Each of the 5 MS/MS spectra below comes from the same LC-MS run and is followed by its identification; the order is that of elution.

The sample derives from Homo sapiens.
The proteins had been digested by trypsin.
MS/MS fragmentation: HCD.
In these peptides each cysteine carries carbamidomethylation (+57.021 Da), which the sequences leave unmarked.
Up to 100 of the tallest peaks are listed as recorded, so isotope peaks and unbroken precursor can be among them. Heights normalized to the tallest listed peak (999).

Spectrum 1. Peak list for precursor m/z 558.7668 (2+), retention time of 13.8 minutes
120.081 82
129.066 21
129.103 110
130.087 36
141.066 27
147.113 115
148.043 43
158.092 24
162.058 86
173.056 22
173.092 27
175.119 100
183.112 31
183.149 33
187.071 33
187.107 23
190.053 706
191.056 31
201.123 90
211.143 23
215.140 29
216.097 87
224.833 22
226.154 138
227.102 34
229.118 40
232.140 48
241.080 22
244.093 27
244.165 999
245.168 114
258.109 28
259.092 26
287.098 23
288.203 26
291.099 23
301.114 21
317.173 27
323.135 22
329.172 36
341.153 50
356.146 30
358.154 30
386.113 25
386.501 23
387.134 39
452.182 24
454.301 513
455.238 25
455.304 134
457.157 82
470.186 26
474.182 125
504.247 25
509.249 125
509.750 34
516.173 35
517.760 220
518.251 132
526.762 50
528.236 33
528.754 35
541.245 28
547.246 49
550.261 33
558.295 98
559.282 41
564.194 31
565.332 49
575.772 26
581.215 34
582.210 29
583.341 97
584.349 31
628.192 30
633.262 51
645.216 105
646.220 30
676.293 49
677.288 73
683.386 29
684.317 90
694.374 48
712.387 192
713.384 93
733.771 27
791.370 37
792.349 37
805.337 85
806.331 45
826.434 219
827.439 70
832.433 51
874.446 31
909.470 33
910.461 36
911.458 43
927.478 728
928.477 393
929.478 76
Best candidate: (+42.01)-M(+15.99)TNEEPLPK
Probability: 0.99
Next best: nothing close
Matched intensity: 68% | Measured neutral mass: 1115.519 Da | Order not shown by the fragments: P6-L7
Peak annotations: y(1) +K 147.113, y(2) +P 244.165, y(4) +PL 454.301, y(5) +E 583.341, y(6) +E 712.387, y(7) +N 826.434, y(8) +T 927.478, b(1) +(+42.01)-M(+15.99) 190.053, b(2) +T 291.099, y(1)-H2O 129.103, y(1)-NH3 130.087, y(2)-H2O 226.154, y(5)-H2O 565.332, y(6)-H2O 694.374, y(8)-H2O 909.470, y(8)-NH3 910.461, y(8)-H2O(2+) 455.238, b(2)-CH4SO 227.102, b(3)-H2O 387.134, b(4)-CH4SO 470.186, b(4)-H2O 516.173, b(5)-H2O 645.216, a(1) 162.058, prec-CH4SO(2+) 526.762, int. PL-CO 183.149, int. PL 211.143, int. TN 216.097, int. EE-H2O 241.080, int. NE 244.093, int. EE 259.092, int. EEP 356.146, int. TNEE 474.182, b(1) 13C 191.056, y(2) 13C 245.168, y(4) 13C 455.304, y(5) 13C 584.349, b(5)-H2O 13C 646.220, y(6) 13C 713.384, y(7) 13C 827.439, y(8) 13C 928.477, y(8) 13C2 929.478

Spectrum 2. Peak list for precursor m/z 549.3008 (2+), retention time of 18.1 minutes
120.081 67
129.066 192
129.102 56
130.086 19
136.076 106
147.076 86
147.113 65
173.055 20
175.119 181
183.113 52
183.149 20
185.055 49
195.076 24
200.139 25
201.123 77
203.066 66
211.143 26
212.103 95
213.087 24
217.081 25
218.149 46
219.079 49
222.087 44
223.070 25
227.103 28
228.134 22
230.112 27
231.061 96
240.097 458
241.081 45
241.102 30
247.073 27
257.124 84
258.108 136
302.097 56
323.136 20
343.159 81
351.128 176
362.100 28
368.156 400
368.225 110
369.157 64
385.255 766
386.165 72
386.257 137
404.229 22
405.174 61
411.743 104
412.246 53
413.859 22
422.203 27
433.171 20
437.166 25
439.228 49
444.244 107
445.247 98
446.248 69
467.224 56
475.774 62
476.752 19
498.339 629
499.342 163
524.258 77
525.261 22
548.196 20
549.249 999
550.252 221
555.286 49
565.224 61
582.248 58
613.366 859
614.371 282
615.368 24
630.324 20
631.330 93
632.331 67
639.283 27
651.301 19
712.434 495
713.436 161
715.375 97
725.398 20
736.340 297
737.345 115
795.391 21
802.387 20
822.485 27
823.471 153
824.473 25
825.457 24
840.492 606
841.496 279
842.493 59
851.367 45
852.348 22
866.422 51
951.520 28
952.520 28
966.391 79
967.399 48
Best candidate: Q(+0.98)QQVDIPLR
Probability: 0.95
Next best: nothing close
Matched intensity: 59% | Measured neutral mass: 1096.587 Da | Order not shown by the fragments: Q1-Q2, P7-L8
Peak annotations: y(1) +R 175.119, y(3) +PL 385.255, y(4) +I 498.339, y(5) +D 613.366, y(6) +V 712.434, y(7) +Q 840.492, b(2) +Q(+0.98)Q 258.108, b(3) +Q 386.165, y(3)-NH3 368.225, y(7)-H2O 822.485, y(7)-NH3 823.471, y(7)-H2O(2+) 411.743, y(8)-NH3 951.520, y(8)-H2O(2+) 475.774, b(2)-H2O 240.097, b(2)-NH3 241.081, b(3)-H2O 368.156, b(4)-H2O 467.224, b(5)-H2O 582.248, a(2) 230.112, int. IP-CO 183.149, int. QV-CO 200.139, int. IP 211.143, int. QV 228.134, int. QQ 257.124, int. QVD 343.159, b(2)-H2O 13C 241.102, b(3)-H2O 13C 369.157, y(3) 13C 386.257, y(7)-H2O(2+) 13C 412.246, y(4) 13C 499.342, y(5) 13C 614.371, y(6) 13C 713.436, y(7)-NH3 13C 824.473, y(7) 13C 841.496, y(7) 13C2 842.493, y(8)-NH3 13C 952.520

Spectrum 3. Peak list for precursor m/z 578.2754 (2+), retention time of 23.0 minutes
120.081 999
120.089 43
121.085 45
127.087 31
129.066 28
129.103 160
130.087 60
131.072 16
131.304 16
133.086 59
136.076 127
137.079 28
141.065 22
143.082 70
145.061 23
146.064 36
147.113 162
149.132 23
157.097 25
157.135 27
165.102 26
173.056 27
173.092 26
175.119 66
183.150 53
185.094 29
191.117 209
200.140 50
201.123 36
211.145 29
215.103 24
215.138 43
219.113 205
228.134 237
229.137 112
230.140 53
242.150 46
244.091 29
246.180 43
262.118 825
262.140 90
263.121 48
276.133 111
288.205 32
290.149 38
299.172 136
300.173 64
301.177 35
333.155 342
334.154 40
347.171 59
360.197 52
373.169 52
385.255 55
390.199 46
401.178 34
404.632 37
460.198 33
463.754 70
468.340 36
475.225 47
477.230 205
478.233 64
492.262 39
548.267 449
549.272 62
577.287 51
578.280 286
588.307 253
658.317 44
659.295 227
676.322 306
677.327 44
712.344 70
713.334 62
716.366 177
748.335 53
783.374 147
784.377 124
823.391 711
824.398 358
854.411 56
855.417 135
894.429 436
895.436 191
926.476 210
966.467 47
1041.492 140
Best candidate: (+43.01)-AFAFQASQDK
Probability: 0.99
Next best: nothing close
Matched intensity: 64% | Measured neutral mass: 1154.536 Da | Order not shown by the fragments: none
Peak annotations: y(1) +K 147.113, y(2) +D 262.140, y(3) +Q 390.199, y(4) +S 477.230, y(5) +A 548.267, y(6) +Q 676.322, y(7) +F 823.391, y(8) +A 894.429, y(9) +F 1041.492, b(2) +(+43.01)-AF 262.118, b(3) +A 333.155, y(1)-H2O 129.103, y(1)-NH3 130.087, y(3)-NH3 373.169, y(4)-NH3 460.198, y(6)-H2O 658.317, y(6)-NH3 659.295, b(7)-H2O 748.335, int. FA-CO 191.117, int. FA 219.113, int. QD 244.091, int. FQ 276.133, int. AFQ 347.171, F immonium 120.081, F immonium 13C 121.085, b(2) 13C 263.121, y(4) 13C 478.233, y(5) 13C 549.272, y(6) 13C 677.327, y(7) 13C 824.398, y(8) 13C 895.436

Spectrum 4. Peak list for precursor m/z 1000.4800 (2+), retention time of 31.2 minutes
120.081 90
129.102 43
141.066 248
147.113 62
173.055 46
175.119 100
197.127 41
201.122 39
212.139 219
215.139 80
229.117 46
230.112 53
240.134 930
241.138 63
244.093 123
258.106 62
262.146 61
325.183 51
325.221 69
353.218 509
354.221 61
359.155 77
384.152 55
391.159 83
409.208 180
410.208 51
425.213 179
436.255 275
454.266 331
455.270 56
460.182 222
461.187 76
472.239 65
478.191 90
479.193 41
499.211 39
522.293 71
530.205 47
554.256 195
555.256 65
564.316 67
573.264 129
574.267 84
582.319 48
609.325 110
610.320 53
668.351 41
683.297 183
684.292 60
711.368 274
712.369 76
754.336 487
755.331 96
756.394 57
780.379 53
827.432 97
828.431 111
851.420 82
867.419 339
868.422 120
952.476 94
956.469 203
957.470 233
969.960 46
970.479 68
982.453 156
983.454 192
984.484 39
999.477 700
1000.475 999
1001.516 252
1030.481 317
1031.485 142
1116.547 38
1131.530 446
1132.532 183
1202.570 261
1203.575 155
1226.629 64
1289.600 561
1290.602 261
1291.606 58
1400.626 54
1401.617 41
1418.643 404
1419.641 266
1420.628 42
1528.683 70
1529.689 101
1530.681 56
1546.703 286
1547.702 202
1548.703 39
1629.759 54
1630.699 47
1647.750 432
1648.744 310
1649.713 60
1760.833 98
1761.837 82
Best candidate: (+43.01)-PVLTQESATYIAEEYSR
Probability: 0.99
Next best: nothing close
Matched intensity: 65% | Measured neutral mass: 1998.945 Da | Order not shown by the fragments: Y15-S16
Peak annotations: y(1) +R 175.119, y(3) +YS 425.213, y(4) +E 554.256, y(5) +E 683.297, y(6) +A 754.336, y(7) +I 867.419, y(8) +Y 1030.481, y(9) +T 1131.530, y(10) +A 1202.570, y(11) +S 1289.600, y(12) +E 1418.643, y(13) +Q 1546.703, y(14) +T 1647.750, y(15) +L 1760.833, b(1) +(+43.01)-P 141.066, b(2) +V 240.134, b(3) +L 353.218, b(4) +T 454.266, b(5) +Q 582.319, b(6) +E 711.368, b(9) +SAT 970.479, y(12)-H2O 1400.626, y(13)-H2O 1528.683, b(4)-H2O 436.255, b(5)-H2O 564.316, b(8)-H2O 851.420, b(9)-H2O 952.476, a(2) 212.139, a(3) 325.221, int. LT-H2O 197.127, int. LT 215.139, int. TQ 230.112, int. QE 258.106, int. TQE 359.155, int. LTQE 472.239, b(2) 13C 241.138, b(3) 13C 354.221, b(4) 13C 455.270, y(4) 13C 555.256, b(6) 13C 712.369, y(7) 13C 868.422, y(8) 13C 1031.485, y(9) 13C 1132.532, y(10) 13C 1203.575, y(11) 13C 1290.602, y(11) 13C2 1291.606, y(12)-H2O 13C 1401.617, y(12) 13C 1419.641, y(13)-H2O 13C 1529.689, y(13)-H2O 13C2 1530.681, y(13) 13C 1547.702, y(13) 13C2 1548.703, y(14) 13C 1648.744, y(15) 13C 1761.837

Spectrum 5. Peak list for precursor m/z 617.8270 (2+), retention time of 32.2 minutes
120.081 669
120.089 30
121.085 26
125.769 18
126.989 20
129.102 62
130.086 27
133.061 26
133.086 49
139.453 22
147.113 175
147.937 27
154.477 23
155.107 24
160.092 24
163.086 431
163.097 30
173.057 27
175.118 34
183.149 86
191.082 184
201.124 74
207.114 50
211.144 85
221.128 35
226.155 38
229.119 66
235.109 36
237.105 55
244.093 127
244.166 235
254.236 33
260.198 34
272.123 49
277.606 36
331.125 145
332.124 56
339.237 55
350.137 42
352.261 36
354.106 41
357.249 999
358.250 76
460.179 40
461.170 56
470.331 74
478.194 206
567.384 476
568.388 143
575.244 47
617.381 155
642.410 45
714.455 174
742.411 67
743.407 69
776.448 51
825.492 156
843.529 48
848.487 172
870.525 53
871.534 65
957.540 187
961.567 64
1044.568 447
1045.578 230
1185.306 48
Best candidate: (+43.01)-FSDQFPLPLK
Probability: 0.99
Next best: nothing close
Matched intensity: 70% | Measured neutral mass: 1233.639 Da | Order not shown by the fragments: D3-Q4
Peak annotations: y(1) +K 147.113, y(2) +L 260.198, y(3) +P 357.249, y(4) +L 470.331, y(5) +P 567.384, y(6) +F 714.455, y(8) +DQ 957.540, y(9) +S 1044.568, b(1) +(+43.01)-F 191.082, y(1)-H2O 129.102, y(1)-NH3 130.086, y(3)-H2O 339.237, y(7)-NH3 825.492, a(1) 163.086, int. PL-CO 183.149, int. PL 211.144, int. DQ 244.093, int. SDQ 331.125, int. SDQF 478.194, F immonium 120.081, F immonium 13C 121.085, y(3) 13C 358.250, y(5) 13C 568.388, y(9) 13C 1045.578